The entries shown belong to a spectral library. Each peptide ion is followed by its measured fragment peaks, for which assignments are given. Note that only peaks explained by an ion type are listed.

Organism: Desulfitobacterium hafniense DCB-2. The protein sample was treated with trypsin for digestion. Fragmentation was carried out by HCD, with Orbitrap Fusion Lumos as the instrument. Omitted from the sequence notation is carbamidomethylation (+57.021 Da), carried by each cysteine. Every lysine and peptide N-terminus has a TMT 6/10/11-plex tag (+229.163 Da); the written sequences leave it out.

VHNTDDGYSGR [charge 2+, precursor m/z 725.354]
110.072	17	imm. H
158.093	25	y1-NH3
175.120	13	y1
230.171	90	intact tag
301.245	30	a1
329.240	38	b1
539.260	100	y5
654.287	46	y6
796.421	16	b5
870.365	23	y8
911.447	44	b6
984.402	21	y9
1121.465	50	y10
How sure: firm, 99%